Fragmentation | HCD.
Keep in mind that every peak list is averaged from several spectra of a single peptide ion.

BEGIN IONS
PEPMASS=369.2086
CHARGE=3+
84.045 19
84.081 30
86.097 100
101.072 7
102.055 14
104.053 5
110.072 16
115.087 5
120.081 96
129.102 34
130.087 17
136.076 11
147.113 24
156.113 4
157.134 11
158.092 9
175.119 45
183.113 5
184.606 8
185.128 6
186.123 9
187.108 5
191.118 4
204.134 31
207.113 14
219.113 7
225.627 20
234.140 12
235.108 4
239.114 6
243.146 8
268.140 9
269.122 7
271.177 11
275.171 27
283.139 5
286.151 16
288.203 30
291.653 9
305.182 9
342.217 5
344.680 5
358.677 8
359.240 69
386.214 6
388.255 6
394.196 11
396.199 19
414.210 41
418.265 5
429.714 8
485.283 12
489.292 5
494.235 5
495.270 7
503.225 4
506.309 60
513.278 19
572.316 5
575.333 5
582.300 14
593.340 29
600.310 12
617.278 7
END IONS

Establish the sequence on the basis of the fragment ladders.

The precursor sits at m/z 369.2086 with charge 3+, so the neutral mass is 1104.604 Da.

y series, C-terminal residue first, counted from water plus a proton (19.018):
y1 175.119: +156.101 = R
y2 288.203: +113.084 = L/I
y3 359.240: +71.037 = A
y4 506.309: +147.069 = F
y5 593.340: +87.031 = S
MH+ exceeds the last y ion by 512.27, corresponding to a stretch that the mass alone does not identify

b ladder as read from the N-terminus, with a proton (1.007) as the base:
b2 286.151: +285.144 = possibly E + R, or V + W
b3 414.210: +128.059 = Q
b4 513.278: +99.068 = V
b5 600.310: +87.032 = S

The steps fix [gap 285.144]QVSFALR, where a mass stands for residues that they leave open. I and L are not distinguished.

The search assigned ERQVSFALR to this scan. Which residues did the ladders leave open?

Gap 285.144 -> ER (285.144)
Its calculated mass is 1104.604 Da, and the precursor gives 1104.604.

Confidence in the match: confident, 99%
Peaks accounted for: 84.045 E-H2O immonium | 86.097 L/I immonium | 101.072 Q immonium | 102.055 a1 | 120.081 F immonium | 157.134 int. AL-CO | 158.092 y1-NH3 | 175.119 y1 | 185.128 int. AL | 187.108 int. VS | 191.118 int. FA-CO | 207.113 int. SF-CO | 219.113 int. FA | 235.108 int. SF | 268.140 b2-H2O | 269.122 b2-NH3 | 271.177 y2-NH3 | 286.151 b2 | 288.203 y2 | 291.653 b5-H2O(2+) | 342.217 y3-NH3 | 359.240 y3 | 386.214 a3 | 396.199 b3-H2O | 414.210 b3 | 485.283 a4 | 495.270 b4-H2O | 506.309 y4 | 513.278 b4 | 572.316 a5 | 575.333 y5-H2O | 582.300 b5-H2O | 593.340 y5 | 600.310 b5